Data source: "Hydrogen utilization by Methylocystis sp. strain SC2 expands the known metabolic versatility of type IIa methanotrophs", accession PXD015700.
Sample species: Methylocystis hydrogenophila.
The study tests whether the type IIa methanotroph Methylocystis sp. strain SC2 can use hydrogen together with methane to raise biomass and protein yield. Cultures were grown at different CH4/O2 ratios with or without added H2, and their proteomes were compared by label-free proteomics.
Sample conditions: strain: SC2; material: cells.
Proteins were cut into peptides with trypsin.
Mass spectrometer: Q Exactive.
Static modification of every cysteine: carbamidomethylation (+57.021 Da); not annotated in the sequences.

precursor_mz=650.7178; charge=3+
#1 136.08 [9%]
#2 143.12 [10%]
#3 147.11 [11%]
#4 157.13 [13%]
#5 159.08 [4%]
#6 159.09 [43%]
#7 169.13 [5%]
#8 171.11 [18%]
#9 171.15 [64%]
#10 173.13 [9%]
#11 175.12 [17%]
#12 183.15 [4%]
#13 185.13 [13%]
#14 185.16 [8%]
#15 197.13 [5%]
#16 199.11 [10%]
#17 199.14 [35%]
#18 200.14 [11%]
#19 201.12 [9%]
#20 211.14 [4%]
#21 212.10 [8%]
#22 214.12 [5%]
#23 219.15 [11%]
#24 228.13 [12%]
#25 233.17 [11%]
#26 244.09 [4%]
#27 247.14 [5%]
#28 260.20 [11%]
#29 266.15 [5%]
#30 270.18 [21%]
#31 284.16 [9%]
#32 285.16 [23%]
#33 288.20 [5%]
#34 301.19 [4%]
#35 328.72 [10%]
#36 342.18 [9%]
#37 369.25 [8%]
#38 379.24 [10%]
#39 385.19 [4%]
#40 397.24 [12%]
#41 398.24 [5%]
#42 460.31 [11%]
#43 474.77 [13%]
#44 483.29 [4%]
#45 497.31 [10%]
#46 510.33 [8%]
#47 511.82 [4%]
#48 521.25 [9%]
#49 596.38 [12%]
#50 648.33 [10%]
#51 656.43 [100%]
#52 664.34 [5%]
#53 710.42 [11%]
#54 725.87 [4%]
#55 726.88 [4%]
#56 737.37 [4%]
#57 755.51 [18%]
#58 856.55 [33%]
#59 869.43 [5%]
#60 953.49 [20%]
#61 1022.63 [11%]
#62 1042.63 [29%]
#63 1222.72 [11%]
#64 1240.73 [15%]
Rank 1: VVAVNINPTWTVPVSIIK (99%)
Modifications: none
Formula: C92H152N22O24
Monoisotopic mass: 1949.1350 Da
Mass error: -1.7 ppm
Intensity explained: 74%
Backbone bonds with an ion: 13 of 17
Order not fixed by the main ion series: P8-T9, P13-V14, S15-I16
Ions assigned: 143.12 int. VA-CO, 147.11 y1, 159.09 imm(W), 169.13 int. VP-CO, 171.11 int. VA, 171.15 a2, 173.13 int. TV-CO, 197.13 int. VP, 199.11 int. PT, 199.14 b2, 200.14 int. NI-CO, 201.12 int. TV, 212.10 int. NP, 214.12 int. VN, 228.13 int. NI, 260.20 y2, 266.15 int. PVS-H2O, 270.18 b3, 284.16 int. PVS, 285.16 int. AVN, 328.72 y6 2+, 342.18 int. NIN, 369.25 b4, 385.19 int. PTW, 397.24 int. TVPV, 398.24 int. AVNI, 460.31 y4, 483.29 b5, 510.33 int. PVSII, 596.38 b6, 656.43 y6, 710.42 b7, 755.51 y7, 856.55 y8, 1042.63 y9, 1222.72 y11-H2O, 1240.73 y11